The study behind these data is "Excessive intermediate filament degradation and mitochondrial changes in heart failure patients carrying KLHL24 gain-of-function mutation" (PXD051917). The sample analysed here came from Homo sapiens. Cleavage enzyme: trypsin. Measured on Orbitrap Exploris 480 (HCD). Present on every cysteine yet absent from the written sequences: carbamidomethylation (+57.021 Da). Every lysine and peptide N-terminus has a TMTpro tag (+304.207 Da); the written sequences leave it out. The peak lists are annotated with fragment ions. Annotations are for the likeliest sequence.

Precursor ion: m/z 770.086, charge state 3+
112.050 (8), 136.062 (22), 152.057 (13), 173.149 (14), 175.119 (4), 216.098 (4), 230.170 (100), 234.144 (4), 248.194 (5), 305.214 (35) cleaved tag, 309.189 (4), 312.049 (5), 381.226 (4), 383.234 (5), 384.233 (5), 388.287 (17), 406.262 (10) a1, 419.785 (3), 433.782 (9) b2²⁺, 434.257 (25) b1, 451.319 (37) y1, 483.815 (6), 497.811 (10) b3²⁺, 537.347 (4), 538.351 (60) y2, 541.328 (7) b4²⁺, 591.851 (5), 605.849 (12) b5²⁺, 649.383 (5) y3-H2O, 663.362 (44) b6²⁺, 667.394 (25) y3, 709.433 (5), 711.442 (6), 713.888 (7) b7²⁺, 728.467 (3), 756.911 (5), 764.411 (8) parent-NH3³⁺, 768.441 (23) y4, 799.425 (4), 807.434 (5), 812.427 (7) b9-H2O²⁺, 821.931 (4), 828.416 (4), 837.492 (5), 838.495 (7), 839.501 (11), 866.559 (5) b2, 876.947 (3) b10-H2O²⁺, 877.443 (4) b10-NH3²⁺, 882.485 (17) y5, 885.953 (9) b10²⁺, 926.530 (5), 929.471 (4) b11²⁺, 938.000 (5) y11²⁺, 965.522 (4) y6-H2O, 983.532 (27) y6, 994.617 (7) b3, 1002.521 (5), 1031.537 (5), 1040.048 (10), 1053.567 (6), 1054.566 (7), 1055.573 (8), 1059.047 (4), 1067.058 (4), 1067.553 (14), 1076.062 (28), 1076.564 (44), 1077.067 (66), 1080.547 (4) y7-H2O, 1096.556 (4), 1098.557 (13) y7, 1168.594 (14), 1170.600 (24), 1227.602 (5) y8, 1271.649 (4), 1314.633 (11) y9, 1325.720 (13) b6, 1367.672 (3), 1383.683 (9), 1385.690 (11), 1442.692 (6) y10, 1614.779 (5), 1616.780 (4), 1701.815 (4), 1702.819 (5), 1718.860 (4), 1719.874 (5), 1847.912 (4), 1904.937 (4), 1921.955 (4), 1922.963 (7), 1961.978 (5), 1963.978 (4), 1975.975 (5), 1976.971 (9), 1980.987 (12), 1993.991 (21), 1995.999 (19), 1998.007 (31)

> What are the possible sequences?
EKQSEDTNTESK, probability 99%